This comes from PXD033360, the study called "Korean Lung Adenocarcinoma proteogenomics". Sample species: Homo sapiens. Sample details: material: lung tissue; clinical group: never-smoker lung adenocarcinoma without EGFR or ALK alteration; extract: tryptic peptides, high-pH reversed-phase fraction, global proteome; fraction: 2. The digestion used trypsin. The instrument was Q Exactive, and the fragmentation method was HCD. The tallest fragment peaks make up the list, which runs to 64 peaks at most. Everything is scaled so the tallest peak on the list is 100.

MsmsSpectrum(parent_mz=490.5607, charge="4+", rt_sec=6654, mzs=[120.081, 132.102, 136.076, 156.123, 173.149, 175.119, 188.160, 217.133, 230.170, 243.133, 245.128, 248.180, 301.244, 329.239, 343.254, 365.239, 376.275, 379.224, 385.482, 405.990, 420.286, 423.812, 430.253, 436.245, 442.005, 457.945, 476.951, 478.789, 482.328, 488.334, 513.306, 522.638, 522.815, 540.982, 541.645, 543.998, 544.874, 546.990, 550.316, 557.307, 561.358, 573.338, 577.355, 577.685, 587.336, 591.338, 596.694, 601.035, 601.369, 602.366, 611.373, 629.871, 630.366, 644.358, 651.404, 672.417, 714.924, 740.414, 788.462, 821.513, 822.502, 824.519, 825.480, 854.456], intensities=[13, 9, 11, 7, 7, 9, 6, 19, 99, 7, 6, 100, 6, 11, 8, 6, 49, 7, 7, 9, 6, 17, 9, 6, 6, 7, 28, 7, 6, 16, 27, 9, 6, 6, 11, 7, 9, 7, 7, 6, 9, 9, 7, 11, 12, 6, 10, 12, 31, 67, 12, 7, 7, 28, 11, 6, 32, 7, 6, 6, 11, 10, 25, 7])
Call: (tmt)-LREENLELK(tmt)K(tmt)
Est. probability: 99%
Chemical formula: C79[13C]12H158N19[15N]3O24
Share of listed intensity explained: 26%
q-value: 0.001
Source protein: TNFAIP3-interacting protein 1 (TNIP1, Q15025)
Protein positions: 240-249
Observed mass: 1958.214 Da
Annotated peaks: {"230.170": "intact tag", "343.254": "b1", "376.275": "y1", "379.224": "b4(2+)", "423.812": "y3(2+)", "436.245": "b5(2+)", "482.328": "b2-NH3", "488.334": "y4(2+)", "544.874": "y5(2+)", "557.307": "b7(2+)", "611.373": "b3-NH3", "740.414": "b4-NH3", "854.456": "b5-NH3"}